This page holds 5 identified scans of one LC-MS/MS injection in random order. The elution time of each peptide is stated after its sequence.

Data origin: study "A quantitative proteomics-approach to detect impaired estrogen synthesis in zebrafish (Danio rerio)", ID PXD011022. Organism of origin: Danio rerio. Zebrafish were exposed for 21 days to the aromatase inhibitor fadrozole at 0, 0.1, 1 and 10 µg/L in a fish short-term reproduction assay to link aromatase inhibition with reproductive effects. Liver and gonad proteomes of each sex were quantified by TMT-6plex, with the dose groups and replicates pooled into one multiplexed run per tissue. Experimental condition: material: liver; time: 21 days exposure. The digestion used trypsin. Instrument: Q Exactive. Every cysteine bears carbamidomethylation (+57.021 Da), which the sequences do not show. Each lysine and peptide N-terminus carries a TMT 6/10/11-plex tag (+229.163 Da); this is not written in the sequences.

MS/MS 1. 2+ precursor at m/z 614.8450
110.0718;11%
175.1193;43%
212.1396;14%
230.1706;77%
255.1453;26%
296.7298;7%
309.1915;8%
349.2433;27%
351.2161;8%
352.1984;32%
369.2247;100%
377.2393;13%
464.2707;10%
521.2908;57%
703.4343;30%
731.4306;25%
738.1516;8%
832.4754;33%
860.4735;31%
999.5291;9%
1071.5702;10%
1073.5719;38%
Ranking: {"FSGPLEPPR": "high, 99%"}
Fragment annotation: y1 at 175.1193, cleaved tag at 230.1706, y2-17 at 255.1453, a1 at 349.2433, y3-18 at 351.2161, y3-17 at 352.1984, y3 at 369.2247, b1 at 377.2393, b2 at 464.2707, b3 at 521.2908, a5 at 703.4343, b5 at 731.4306, a6 at 832.4754, b6 at 860.4735
Recorded at 33.5 min

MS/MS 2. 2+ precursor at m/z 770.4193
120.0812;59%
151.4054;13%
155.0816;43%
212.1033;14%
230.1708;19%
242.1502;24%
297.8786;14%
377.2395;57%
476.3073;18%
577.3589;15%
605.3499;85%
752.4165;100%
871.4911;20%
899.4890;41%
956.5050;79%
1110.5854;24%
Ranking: {"FVEFFGPGVAQL": "high, 99%"}
Fragment annotation: immonium F at 120.0812, int. GP at 155.0816, int. GPG at 212.1033, cleaved tag at 230.1708, y2-18 at 242.1502, b1 at 377.2395, b2 at 476.3073, a3 at 577.3589, b3 at 605.3499, b4 at 752.4165, a5 at 871.4911, b5 at 899.4890, b6 at 956.5050, b8 at 1110.5854
Recorded at 120.2 min

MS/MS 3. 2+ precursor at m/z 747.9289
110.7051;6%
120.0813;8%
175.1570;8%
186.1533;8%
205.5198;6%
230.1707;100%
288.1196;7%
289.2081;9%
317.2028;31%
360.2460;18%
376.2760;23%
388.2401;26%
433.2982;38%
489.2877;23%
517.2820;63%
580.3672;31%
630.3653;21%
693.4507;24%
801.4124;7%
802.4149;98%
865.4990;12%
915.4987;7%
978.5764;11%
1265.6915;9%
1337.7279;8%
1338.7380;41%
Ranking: {"SAELGDIFGK": "high, 99%"}
Fragment annotation: immonium F at 120.0813, cleaved tag at 230.1707, a1 at 289.2081, b1 at 317.2028, a2 at 360.2460, y1 at 376.2760, b2 at 388.2401, y2 at 433.2982, a3 at 489.2877, b3 at 517.2820, y3 at 580.3672, b4 at 630.3653, y4 at 693.4507, b6 at 802.4149, y6 at 865.4990, b7 at 915.4987, y7 at 978.5764
Recorded at 65.5 min

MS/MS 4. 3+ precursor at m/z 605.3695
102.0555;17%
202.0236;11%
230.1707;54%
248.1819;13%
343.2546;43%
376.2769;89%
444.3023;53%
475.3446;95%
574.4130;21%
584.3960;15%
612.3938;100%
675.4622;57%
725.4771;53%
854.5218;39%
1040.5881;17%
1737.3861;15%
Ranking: {"ITPALEEGVTVVK": "high, 99%"}
Fragment annotation: immonium E at 102.0555, cleaved tag at 230.1707, b1 at 343.2546, y1 at 376.2769, b2 at 444.3023, y2 at 475.3446, y3 at 574.4130, a4 at 584.3960, b4 at 612.3938, y4 at 675.4622, b5 at 725.4771, b6 at 854.5218, b8 at 1040.5881
Recorded at 56.6 min

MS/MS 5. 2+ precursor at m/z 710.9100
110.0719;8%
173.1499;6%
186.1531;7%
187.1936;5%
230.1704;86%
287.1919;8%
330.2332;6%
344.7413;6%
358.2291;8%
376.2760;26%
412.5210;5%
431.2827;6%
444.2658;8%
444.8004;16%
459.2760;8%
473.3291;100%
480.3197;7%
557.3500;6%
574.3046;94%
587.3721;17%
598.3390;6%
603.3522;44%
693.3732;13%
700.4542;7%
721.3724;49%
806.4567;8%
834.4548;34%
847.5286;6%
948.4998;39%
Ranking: {"GATDFLNPK": "high, 99%"}
Fragment annotation: cleaved tag at 230.1704, b1 at 287.1919, a2 at 330.2332, b2 at 358.2291, y1 at 376.2760, a3 at 431.2827, b3 at 459.2760, y2 at 473.3291, b4 at 574.3046, y3 at 587.3721, a5 at 693.3732, y4 at 700.4542, b5 at 721.3724, a6 at 806.4567, b6 at 834.4548, y5 at 847.5286, b7 at 948.4998
Recorded at 36.5 min